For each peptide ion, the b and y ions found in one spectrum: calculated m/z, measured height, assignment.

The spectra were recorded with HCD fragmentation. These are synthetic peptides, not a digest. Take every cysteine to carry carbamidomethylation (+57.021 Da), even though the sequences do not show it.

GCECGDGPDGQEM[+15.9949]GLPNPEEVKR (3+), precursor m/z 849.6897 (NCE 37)
• 1138.621 → 12 y10
• 1081.600 → 6 y9
• 968.516 → 100 y8
• 871.463 → 10 y7
• 757.420 → 41 y6
• 679.181 → 4 b6
• 660.367 → 5 y5
• 531.325 → 11 y4
• 484.762 → 4 y8^2
• 402.282 → 10 y3
• 379.214 → 6 y6^2
• 347.102 → 13 b3
• 303.214 → 4 y2
• 218.059 → 20 b2
• 175.119 → 18 y1

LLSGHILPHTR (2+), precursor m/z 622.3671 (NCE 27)
• 1017.559 → 36 y9
• 930.527 → 10 y8
• 873.505 → 13 y7
• 736.446 → 57 y6
• 734.456 → 37 b7
• 623.362 → 61 y5
• 621.372 → 43 b6
• 565.825 → 28 y10^2
• 510.278 → 100 y4
• 509.283 → 94 y9^2
• 508.288 → 43 b5
• 465.767 → 24 y8^2
• 437.256 → 29 y7^2
• 276.167 → 4 y2
• 227.175 → 13 b2
• 175.119 → 15 y1

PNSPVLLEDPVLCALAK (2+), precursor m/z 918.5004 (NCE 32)
• 1624.898 → 5 y15
• 1537.866 → 23 y14
• 1440.813 → 8 y13
• 1341.745 → 36 y12
• 1274.699 → 3 b12
• 1228.661 → 44 y11
• 1161.615 → 4 b11
• 1115.577 → 52 y10
• 986.534 → 34 y9
• 965.494 → 13 b9
• 871.507 → 88 y8
• 850.467 → 7 b8
• 774.454 → 3 y7
• 769.437 → 11 y14^2
• 721.424 → 14 b7
• 675.386 → 21 y6
• 608.340 → 25 b6
• 562.302 → 28 y5
• 495.256 → 29 b5
• 402.271 → 15 y4
• 396.188 → 9 b4
• 331.234 → 10 y3
• 299.135 → 100 b3
• 218.150 → 15 y2
• 212.103 → 70 b2
• 147.113 → 12 y1

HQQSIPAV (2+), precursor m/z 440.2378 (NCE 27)
• 762.389 → 20 b7
• 594.299 → 86 b5
• 481.215 → 26 b4
• 394.183 → 7 b3
• 346.180 → 6 b6^2
• 297.653 → 6 b5^2
• 286.176 → 100 y3
• 266.125 → 19 b2
• 241.111 → 3 b4^2
• 189.123 → 5 y2
• 118.086 → 19 y1

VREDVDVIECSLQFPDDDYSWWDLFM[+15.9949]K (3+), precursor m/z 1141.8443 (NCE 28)
• 1880.784 → 6 y14
• 1733.715 → 29 y13
• 1690.811 → 22 b14
• 1636.662 → 5 y12
• 1543.742 → 34 b13
• 1521.635 → 6 y11
• 1415.683 → 30 b12
• 1406.609 → 6 y10
• 1302.599 → 24 b11
• 1291.582 → 12 y9
• 1215.567 → 16 b10
• 1128.518 → 23 y8
• 1055.537 → 72 b9
• 1041.486 → 18 y7
• 940.895 → 15 y14^2
• 926.494 → 90 b8
• 867.361 → 24 y13^2
• 855.407 → 41 y6
• 845.909 → 20 b14^2
• 813.410 → 100 b7
• 772.375 → 5 b13^2
• 714.342 → 82 b6
• 669.328 → 36 y5
• 651.803 → 7 b11^2
• 608.287 → 4 b10^2
• 599.315 → 15 b5
• 554.301 → 28 y4
• 528.272 → 29 b9^2
• 500.246 → 23 b4
• 463.751 → 19 b8^2
• 441.217 → 34 y3
• 407.209 → 9 b7^2
• 294.148 → 34 y2
• 256.177 → 3 b2
• 147.113 → 15 y1

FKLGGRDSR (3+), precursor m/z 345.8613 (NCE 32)
• 760.406 → 1 y7
• 647.322 → 3 y6
• 444.754 → 37 y8^2
• 389.255 → 1 b3
• 380.707 → 97 y7^2
• 377.178 → 7 y3
• 324.165 → 26 y6^2
• 295.654 → 2 y5^2
• 276.171 → 3 b2
• 267.143 → 1 y4^2
• 262.151 → 100 y2
• 175.119 → 13 y1

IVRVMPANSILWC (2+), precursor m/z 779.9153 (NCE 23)
• 1380.782 → 16 b12
• 1346.671 → 1 y11
• 1194.703 → 100 b11
• 1190.570 → 1 y10
• 1081.619 → 43 b10
• 968.535 → 11 b9
• 960.461 → 12 y8
• 881.503 → 6 b8
• 792.371 → 1 y6
• 767.460 → 3 b7
• 723.373 → 1 y12^2
• 696.423 → 1 b6
• 690.895 → 20 b12^2
• 678.328 → 1 y5
• 599.370 → 25 b5
• 597.855 → 14 b11^2
• 591.296 → 1 y4
• 541.313 → 15 b10^2
• 484.771 → 12 b9^2
• 478.212 → 14 y3
• 468.329 → 2 b4
• 441.255 → 1 b8^2
• 369.261 → 2 b3
• 365.128 → 67 y2
• 213.160 → 1 b2
• 179.048 → 30 y1

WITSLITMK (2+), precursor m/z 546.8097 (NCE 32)
• 906.533 → 23 y8
• 793.449 → 100 y7
• 692.401 → 16 y6
• 605.369 → 6 y5
• 492.285 → 9 y4
• 401.218 → 3 b3
• 379.201 → 27 y3
• 300.171 → 10 b2
• 278.153 → 7 y2
• 147.113 → 11 y1

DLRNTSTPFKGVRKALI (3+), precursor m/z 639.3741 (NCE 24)
• 1128.725 → 11 y10
• 1032.511 → 43 b9
• 893.010 → 21 b16^2
• 884.604 → 20 y8
• 836.468 → 28 b15^2
• 788.390 → 89 b7
• 756.509 → 90 y7
• 687.342 → 14 b6
• 609.317 → 13 b11^2
• 600.419 → 11 y5
• 580.807 → 13 b10^2
• 564.866 → 100 y10^2
• 443.225 → 12 b8^2
• 442.806 → 22 y8^2
• 378.758 → 22 y7^2
• 245.186 → 16 y2
• 132.102 → 17 y1

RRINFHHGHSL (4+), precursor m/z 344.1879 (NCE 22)
• 687.405 → 4 b5
• 578.305 → 2 b9^2
• 550.273 → 8 y5
• 509.776 → 46 b8^2
• 481.265 → 15 b7^2
• 474.725 → 2 y8^2
• 414.883 → 74 b10^3
• 412.736 → 100 b6^2
• 385.873 → 60 b9^3
• 356.193 → 2 y3
• 340.186 → 38 b8^3
• 321.179 → 8 b7^3
• 275.640 → 52 y5^2
• 275.493 → 12 b6^3
• 270.672 → 2 b4^2
• 219.134 → 26 y2
• 157.108 → 2 b2^2
• 132.102 → 19 y1
• 110.071 → 38 immonium H

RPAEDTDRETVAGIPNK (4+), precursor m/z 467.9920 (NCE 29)
• 699.834 → 100 b13^2
• 671.323 → 13 b12^2
• 635.805 → 62 b11^2
• 599.351 → 27 y6
• 586.271 → 73 b10^2
• 569.268 → 11 b5
• 535.747 → 17 b9^2
• 528.314 → 27 y5
• 471.225 → 2 b8^2
• 454.241 → 2 b4
• 358.208 → 99 y3
• 335.661 → 2 b6^2
• 325.198 → 3 b3
• 261.156 → 51 y2
• 254.161 → 2 b2
• 179.608 → 2 y3^2
• 147.113 → 13 y1

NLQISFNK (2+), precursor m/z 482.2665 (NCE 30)
• 849.483 → 7 y7
• 736.399 → 100 y6
• 608.340 → 93 y5
• 495.256 → 82 y4
• 425.245 → 6 y7^2
• 408.224 → 26 y3
• 356.193 → 40 b3
• 261.156 → 34 y2
• 228.134 → 51 b2
• 147.113 → 14 y1

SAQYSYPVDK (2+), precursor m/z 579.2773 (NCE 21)
• 1011.442 → 1 b9
• 999.478 → 22 y8
• 896.415 → 2 b8
• 871.420 → 100 y7
• 797.346 → 1 b7
• 708.356 → 63 y6
• 700.294 → 7 b6
• 621.324 → 23 y5
• 537.230 → 9 b5
• 535.761 → 7 y9^2
• 500.243 → 77 y8^2
• 458.261 → 46 y4
• 450.198 → 18 b4
• 361.208 → 2 y3
• 354.682 → 1 y6^2
• 287.135 → 38 b3
• 262.140 → 7 y2
• 159.076 → 21 b2
• 147.113 → 3 y1